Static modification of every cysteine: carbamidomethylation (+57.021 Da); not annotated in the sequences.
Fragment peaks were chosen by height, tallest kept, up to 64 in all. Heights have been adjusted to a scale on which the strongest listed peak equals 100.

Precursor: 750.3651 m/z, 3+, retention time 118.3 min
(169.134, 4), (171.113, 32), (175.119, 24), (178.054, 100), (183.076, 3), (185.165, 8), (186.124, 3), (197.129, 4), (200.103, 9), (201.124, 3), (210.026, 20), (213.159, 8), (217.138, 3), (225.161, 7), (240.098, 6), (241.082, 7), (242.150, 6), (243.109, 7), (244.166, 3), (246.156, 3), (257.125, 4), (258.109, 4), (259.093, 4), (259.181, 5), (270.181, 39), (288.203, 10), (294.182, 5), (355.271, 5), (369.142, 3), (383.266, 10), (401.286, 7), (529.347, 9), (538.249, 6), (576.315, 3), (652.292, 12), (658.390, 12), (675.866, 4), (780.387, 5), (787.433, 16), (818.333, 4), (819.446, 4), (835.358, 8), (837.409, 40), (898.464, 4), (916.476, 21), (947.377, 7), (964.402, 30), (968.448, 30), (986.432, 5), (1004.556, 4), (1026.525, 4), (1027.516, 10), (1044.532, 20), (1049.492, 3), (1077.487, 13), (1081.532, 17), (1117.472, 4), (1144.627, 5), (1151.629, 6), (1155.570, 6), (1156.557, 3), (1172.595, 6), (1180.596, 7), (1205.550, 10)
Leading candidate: QYREEEELQQEEEQLLR
Probability correct: 99%
Modified residues: none; Theoretical neutral mass: 2248.0608 Da; Mass error: +5.6 ppm; Cleavages seen: 11 of 16; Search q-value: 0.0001; Source protein: Trichohyalin (TCHH, Q07283); Location: 1169-1185; Organism: Homo sapiens; Order not fixed by the main ion series: Q1-E6
Explained peaks: 175.119 is y1, 288.203 is y2, 401.286 is y3, 529.347 is y4, 658.390 is y5, 787.433 is y6, 818.333 is b6-NH3, 835.358 is b6, 898.464 is y7-H2O, 916.476 is y7, 947.377 is b7-NH3, 964.402 is b7, 1026.525 is y8-H2O, 1027.516 is y8-NH3, 1044.532 is y8, 1049.492 is a8, 1077.487 is b8, 1155.570 is y9-NH3, 1172.595 is y9, 1205.550 is b9

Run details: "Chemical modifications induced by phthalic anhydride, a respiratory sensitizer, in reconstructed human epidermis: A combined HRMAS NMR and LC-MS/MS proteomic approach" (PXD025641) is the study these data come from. The sample material stems from Homo sapiens. The sample: material: reconstructed human epidermis; treatment: phthalic anhydride (13C). The digestion used trypsin. Acquisition was done on Q Exactive HF.